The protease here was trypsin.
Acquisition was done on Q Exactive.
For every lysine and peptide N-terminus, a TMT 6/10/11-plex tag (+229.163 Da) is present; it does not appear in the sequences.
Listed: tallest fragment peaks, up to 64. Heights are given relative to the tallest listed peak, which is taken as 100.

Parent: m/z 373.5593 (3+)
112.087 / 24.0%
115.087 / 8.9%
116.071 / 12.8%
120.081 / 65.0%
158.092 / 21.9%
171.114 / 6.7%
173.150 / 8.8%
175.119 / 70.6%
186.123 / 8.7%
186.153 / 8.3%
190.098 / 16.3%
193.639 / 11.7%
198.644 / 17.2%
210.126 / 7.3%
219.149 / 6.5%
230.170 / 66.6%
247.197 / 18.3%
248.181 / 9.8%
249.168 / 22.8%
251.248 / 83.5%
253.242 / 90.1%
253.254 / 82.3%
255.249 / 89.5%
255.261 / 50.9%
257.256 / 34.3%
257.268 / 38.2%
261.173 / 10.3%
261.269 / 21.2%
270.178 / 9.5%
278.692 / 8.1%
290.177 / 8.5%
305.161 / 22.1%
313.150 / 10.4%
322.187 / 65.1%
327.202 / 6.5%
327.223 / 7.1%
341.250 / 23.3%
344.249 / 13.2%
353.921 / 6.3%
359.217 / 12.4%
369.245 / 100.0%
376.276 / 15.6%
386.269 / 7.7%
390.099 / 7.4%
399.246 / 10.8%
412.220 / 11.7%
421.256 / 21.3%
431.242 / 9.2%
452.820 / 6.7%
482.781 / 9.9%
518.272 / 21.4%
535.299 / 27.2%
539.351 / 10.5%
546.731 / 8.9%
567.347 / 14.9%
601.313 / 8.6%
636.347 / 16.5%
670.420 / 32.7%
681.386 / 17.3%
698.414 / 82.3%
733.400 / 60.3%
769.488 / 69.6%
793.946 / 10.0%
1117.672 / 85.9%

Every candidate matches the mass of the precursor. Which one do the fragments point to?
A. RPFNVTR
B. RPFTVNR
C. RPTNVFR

Answer: C

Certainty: very high, 99%
Fragment ions: 698.414 -> b4; 175.119 -> y1; 230.170 -> intact tag; 322.187 -> y2; 120.081 -> imm(F); 733.400 -> y6; 670.420 -> a4; 535.299 -> y4; 112.087 -> imm(R-NH3); 305.161 -> y2-NH3; 158.092 -> y1-NH3; 518.272 -> y4-NH3; 421.256 -> y3; 681.386 -> b4-NH3; 636.347 -> y5; 567.347 -> b3-NH3; 193.639 -> b1++; 412.220 -> int. PTNV; 399.246 -> b5++; 313.150 -> int. PTN; 386.269 -> b1